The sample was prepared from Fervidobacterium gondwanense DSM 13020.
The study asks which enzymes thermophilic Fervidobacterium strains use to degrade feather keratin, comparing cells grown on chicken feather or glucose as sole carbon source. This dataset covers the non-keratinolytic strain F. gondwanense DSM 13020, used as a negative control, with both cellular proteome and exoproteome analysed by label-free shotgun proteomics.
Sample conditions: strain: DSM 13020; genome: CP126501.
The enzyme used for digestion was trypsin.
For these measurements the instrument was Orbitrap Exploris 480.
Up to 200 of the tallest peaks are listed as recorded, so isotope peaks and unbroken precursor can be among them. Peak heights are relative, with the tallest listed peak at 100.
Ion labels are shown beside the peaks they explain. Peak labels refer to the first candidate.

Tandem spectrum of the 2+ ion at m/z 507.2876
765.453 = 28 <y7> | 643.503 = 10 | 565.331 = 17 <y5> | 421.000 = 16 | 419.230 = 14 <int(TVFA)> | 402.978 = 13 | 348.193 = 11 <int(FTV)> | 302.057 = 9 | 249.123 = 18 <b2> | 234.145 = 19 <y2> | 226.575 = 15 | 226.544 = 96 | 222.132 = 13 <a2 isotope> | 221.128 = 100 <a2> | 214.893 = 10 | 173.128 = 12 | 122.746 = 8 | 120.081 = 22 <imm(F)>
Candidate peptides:
1. TFTVFAISK (0.65)
2. other (0.35)
Neutral mass: 1012.561 Da